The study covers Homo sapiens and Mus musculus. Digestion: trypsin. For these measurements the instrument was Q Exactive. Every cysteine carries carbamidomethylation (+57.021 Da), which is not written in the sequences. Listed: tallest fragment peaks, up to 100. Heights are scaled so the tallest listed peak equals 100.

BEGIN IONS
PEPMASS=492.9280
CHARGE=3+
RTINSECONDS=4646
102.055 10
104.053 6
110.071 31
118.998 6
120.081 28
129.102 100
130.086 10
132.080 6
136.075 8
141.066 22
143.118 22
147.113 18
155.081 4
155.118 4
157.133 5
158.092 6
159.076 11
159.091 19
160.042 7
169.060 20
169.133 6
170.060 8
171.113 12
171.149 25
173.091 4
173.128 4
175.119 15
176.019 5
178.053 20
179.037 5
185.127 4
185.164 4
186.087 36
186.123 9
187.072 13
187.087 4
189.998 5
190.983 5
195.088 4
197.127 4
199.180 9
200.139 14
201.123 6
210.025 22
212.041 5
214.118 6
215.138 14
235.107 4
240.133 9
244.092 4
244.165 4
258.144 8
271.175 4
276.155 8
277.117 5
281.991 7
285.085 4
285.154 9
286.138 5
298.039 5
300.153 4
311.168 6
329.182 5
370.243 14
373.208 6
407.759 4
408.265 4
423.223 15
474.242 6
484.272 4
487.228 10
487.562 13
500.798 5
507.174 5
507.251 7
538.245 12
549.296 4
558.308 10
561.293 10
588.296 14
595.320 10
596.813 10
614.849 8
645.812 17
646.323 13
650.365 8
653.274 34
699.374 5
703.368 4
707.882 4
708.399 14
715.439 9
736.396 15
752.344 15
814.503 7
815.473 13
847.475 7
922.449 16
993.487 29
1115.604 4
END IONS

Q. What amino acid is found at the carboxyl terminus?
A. Lysine, symbol K.

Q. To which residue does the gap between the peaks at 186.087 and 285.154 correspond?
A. With a residue mass of 99.068, valine (V) matches the gap of 99.067.

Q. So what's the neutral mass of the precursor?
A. With 1.00728 as the proton mass, (m/z − 1.00728) × 3 = 1475.762 Da.

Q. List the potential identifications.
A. ANVAKAGLVDDFEK - 99%

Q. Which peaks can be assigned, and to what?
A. imm. E 102.055, imm. F 120.081, y1-H2O 129.102, y1-NH3 130.086, y1 147.113, a2 158.092, b2-NH3 169.060, b2 186.087, y2-H2O 258.144, int(AKA) 271.175, y2 276.155, b3 285.154, int(VAKA) 370.243, y3 423.223, int(DDFE) 507.174, y4 538.245, y10 2+ 561.293, y11-NH3 2+ 588.296, b7-NH3 595.320, y11 2+ 596.813, y5 653.274, y13 2+ 703.368, b8-NH3 708.399, y6 752.344, y8 922.449, y9 993.487

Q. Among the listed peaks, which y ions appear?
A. y1, y2, y3, y4, y5, y6, y8, y9, y10, y11 and y13.

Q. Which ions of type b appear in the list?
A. b2 and b3.